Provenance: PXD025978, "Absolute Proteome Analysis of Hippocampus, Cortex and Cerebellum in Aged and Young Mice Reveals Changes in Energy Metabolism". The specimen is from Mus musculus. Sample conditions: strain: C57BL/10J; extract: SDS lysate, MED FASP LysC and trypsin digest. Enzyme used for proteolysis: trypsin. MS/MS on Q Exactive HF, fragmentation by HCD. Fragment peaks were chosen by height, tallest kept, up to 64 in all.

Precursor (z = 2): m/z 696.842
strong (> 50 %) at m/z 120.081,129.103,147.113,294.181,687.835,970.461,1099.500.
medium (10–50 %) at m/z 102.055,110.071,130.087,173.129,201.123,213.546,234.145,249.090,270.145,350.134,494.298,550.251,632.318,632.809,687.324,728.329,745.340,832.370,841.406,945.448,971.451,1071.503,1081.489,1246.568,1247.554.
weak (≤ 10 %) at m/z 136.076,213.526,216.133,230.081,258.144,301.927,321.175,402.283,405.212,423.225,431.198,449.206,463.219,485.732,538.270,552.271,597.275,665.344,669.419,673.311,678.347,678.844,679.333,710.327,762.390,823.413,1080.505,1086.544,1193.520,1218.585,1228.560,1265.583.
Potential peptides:
#1 EGQRQELEEFK (99%)
Share of listed intensity explained: 58%
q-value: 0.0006
From protein: Protein PET100 homolog, mitochondrial (Pet100, P0DJE0)
Position in protein: 47-57
Taxon: Mus musculus
Precursor neutral mass: 1391.669 Da
Residues whose order the peaks leave open: G2-E6
Peak assignments: 147.11: y1, 294.18: y2, 423.23: y3, 552.27: y4, 665.34: y5, 632.32: y10++, 728.33: b6, 841.41: b7, 970.46: b8, 485.73: b8++, 1099.50: b9, 550.25: b9++, 1246.57: b10, 129.10: y1-H2O, 130.09: y1-NH3, 405.21: y3-H2O, 710.33: b6-H2O, 823.41: b7-H2O, 1081.49: b9-H2O, 1228.56: b10-H2O, 102.06: a1, 1071.50: a9, 687.84: p-H2O++, 120.08: imm F